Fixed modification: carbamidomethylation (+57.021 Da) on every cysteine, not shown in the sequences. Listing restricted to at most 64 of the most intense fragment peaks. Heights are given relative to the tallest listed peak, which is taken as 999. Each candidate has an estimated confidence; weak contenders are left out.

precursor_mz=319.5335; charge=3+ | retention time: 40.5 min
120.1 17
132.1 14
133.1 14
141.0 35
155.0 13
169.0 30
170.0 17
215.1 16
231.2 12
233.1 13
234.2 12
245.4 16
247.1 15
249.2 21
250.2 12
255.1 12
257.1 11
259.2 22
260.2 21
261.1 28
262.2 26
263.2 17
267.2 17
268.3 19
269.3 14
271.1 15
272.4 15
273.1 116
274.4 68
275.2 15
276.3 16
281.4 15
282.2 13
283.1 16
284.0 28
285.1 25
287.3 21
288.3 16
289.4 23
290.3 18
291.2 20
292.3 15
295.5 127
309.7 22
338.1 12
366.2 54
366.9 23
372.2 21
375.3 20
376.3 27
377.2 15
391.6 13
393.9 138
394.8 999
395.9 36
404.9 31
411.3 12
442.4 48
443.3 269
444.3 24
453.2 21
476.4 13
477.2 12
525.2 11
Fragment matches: y5++ (309.7) | y7++ +GL (394.8) | y8++ +P (443.3) | b2 +AP (169.0) | a2 (141.0)
Top hit: APGLGAFR[Label:13C(6)]R[Label:13C(6)]
ID confidence: near certain
PTMs: a heavy SILAC label on R8 and a heavy SILAC label on R9
Chemical formula: C30[13C]12H69N15O10
Calculated monoisotopic mass: 955.5754 Da
Bond coverage: 3 of 8
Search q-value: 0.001
Protein: DNA-dependent protein kinase catalytic subunit (PRKDC, P78527)
Taxon: Homo sapiens
Measured neutral mass: 955.579 Da
Order taken from the database: G3-L4, G5-R9

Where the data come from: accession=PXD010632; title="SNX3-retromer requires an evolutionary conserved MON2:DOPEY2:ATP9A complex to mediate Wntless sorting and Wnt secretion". Species sampled: Homo sapiens. Experimental condition: strain: RPE-1; material: cell lysate; extract: GFP nanotrap immunoprecipitation; silac channels: GFP (light), GFP-SNX3 (medium), GFP-SNX12 (heavy). Proteins were digested with trypsin. Fragmentation by CID; spectra measured on LTQ Orbitrap Velos. Fragment tolerance: 0.5 m/z.